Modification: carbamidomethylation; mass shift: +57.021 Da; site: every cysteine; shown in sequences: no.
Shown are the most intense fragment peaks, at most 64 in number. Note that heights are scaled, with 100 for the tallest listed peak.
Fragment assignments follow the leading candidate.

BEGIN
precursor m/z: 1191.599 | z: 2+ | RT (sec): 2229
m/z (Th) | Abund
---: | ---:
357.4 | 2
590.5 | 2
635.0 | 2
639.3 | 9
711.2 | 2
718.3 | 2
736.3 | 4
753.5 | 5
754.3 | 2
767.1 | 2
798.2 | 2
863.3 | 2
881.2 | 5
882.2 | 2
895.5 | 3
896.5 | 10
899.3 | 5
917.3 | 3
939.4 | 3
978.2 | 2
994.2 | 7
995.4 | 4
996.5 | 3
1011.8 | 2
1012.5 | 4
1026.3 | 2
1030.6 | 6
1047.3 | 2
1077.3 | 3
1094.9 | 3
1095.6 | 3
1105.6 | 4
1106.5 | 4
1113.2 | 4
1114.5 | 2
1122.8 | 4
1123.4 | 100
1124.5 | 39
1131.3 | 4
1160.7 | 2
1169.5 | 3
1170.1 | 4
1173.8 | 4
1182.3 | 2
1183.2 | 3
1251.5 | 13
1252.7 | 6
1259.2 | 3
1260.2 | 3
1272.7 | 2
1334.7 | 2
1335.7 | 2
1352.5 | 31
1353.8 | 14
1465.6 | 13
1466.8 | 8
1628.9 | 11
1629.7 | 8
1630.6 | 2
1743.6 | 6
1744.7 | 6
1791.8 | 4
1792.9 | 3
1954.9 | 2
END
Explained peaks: 639.3 = y6, 753.5 = y7 +N, 939.4 = y8 +W, 1026.3 = y9 +S, 1123.4 = y10 +P, 1251.5 = y11 +K, 1352.5 = y12 +T, 1465.6 = y13 +I, 1628.9 = y14 +Y, 1791.8 = y15 +Y, 896.5 = y15 2+, 917.3 = b7, 1131.3 = b9 +IT, 1743.6 = b14, 1954.9 = b16 +PN, 1105.6 = y10-H2O, 1334.7 = y12-H2O, 899.3 = b7-H2O, 1012.5 = b8-H2O, 1113.2 = b9-H2O, 1124.5 = y10 13C, 1252.7 = y11 13C, 1466.8 = y13 13C, 1744.7 = b14 13C, 1792.9 = y15 13C
First choice: TSTWDYYITKPSWNPNAPLK (prob. 0.99)
Monoisotopic mass: 2381.1692 Da; Bonds covered: 11 of 19; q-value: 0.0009; Taxon: Lactiplantibacillus plantarum; Residues whose order the peaks leave open: T1-D5, P15-N16, A17-K20

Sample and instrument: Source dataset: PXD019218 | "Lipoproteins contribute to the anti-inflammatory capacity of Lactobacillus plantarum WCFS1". The material is from Lactiplantibacillus plantarum WCFS1. Lactobacillus plantarum WCFS1 wild type and its lgt (prolipoprotein diacylglyceryl transferase) deletion mutant were compared by proteomics of culture supernatant proteins. The aim was to see how loss of lipoprotein acylation changes the secreted proteins, including release of lipoproteins. Recorded for this sample: strain: WCFS1; material: culture supernatant proteins; medium: chemically defined medium; extract: TCA precipitation, SDS-PAGE gel slices; genotype: lgt deletion mutant; fraction: gel slice 5. The protease used was trypsin. For these measurements the instrument was LTQ Orbitrap and fragmentation was done by CID. MS2 resolution: low (0.5 m/z tolerance).